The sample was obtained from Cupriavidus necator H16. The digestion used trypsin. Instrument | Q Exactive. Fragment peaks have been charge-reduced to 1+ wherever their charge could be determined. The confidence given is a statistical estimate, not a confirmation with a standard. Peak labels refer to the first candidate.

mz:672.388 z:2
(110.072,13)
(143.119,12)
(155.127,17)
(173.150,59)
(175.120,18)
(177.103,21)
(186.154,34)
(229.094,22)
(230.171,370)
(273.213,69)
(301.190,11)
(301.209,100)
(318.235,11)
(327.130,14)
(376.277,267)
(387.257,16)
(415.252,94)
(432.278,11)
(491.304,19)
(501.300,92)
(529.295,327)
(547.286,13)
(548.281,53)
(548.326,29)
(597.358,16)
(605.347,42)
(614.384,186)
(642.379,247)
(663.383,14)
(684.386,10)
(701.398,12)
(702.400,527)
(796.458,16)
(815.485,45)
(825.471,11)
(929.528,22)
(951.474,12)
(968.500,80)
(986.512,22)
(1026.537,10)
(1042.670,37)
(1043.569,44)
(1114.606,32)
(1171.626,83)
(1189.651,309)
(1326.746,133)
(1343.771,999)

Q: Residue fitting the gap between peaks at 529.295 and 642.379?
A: The two peaks differ by 113.084; this matches leucine or isoleucine (L/I), residue mass 113.084.

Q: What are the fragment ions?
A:
* 229.094 = internal NN
* 230.171 = tag ion
* 273.213 = a1+
* 301.209 = b1+
* 327.130 = internal PGGD
* 376.277 = y1+
* 387.257 = a2+
* 415.252 = b2+
* 491.304 = y2+
* 501.300 = a3+
* 529.295 = b3+
* 548.326 = y3+
* 605.347 = y4+
* 614.384 = a4+
* 642.379 = b4+
* 663.383 = p-H2O++
* 684.386 = y5-H2O+
* 702.400 = y5+
* 796.458 = b6+
* 815.485 = y6+
* 929.528 = y7+
* 951.474 = b8-NH3+
* 968.500 = b8+
* 1026.537 = y8-NH3+
* 1043.569 = y8+
* 1343.771 = p+

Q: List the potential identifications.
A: [TMT6plex]-ANNLPGGDK[TMT6plex] (prob. 0.99)

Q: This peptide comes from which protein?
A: Putative branched-chain amino acid transport protein (ABC superfamily, peri_bind) (CNECB9_4980021, A0A1K0IN95), residues 308 to 316 (shared; other genes: 2).

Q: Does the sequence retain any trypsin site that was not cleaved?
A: Missed cleavages: none.